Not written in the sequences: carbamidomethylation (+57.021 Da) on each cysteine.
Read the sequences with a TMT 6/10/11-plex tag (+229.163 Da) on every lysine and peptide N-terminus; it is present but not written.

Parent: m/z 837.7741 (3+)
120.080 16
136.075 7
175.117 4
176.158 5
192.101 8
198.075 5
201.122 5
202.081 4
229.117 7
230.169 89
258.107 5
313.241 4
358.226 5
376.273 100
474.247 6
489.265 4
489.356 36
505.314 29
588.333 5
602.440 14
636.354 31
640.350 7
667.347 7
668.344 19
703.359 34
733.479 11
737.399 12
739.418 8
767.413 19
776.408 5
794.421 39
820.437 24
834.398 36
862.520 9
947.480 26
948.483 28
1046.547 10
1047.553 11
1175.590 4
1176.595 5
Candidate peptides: {"QMVDMLVESSSNVEMILK": 0.99}
PTMs: only the fixed ones | Molecular formula: C102[13C]8H189N23[15N]2O34S3 | Mass error: -7.8 ppm | Backbone bonds with an ion: 13 of 17 | Neutral mass: 2510.300 Da | Order not fixed by the main ion series: S9-V13
Annotated peaks:
int. VE-CO 201.122
int. SN 202.081
int. VE 229.117
cleaved tag 230.169
b1 358.226
y1 376.273
b2 489.265
y2 489.356
b3 588.333
y3 602.440
b4 703.359
y4 733.479
b5 834.398
y5 862.520
b6 947.480
b6+i 948.483
b7 1046.547
b7+i 1047.553
b8 1175.590
b8+i 1176.595

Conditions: Protease for the digest: trypsin. Precursors were fragmented using HCD.